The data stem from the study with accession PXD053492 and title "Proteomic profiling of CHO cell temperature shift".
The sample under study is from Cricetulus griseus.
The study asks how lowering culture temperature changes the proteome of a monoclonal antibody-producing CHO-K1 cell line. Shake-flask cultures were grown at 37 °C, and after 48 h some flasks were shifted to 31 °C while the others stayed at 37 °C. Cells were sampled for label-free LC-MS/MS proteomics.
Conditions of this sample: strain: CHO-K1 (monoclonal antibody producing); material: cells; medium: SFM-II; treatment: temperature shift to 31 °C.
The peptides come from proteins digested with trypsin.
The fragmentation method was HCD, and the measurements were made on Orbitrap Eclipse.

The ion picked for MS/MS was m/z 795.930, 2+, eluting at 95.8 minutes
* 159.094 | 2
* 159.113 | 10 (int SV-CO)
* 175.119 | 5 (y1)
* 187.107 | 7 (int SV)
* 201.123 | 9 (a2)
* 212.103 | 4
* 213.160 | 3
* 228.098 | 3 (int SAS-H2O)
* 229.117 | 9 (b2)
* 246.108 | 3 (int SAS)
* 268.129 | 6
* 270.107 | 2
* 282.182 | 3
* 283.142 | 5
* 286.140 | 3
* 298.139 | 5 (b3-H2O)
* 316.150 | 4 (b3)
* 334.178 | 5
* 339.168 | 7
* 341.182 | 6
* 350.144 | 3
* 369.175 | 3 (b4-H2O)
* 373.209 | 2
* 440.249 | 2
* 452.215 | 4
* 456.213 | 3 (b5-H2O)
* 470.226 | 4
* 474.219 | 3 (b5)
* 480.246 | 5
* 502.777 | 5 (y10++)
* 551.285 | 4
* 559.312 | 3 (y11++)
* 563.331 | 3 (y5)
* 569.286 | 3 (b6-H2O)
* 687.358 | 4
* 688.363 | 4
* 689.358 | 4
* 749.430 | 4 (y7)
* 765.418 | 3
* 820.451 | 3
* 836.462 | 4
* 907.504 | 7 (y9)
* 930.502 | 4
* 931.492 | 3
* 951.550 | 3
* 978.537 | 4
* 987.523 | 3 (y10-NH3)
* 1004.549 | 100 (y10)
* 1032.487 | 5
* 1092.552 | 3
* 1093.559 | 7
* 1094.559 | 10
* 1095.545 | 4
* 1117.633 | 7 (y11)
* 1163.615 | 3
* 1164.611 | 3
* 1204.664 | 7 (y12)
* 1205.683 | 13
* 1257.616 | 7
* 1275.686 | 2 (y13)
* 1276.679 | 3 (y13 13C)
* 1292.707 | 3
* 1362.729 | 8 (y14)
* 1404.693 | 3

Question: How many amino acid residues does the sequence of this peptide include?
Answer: 16 amino acid residues.

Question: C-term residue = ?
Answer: Arginine (R)

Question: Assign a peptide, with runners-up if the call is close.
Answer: VESASLPSASVFALGR
Assignment confidence: fairly confident
Other candidates: none close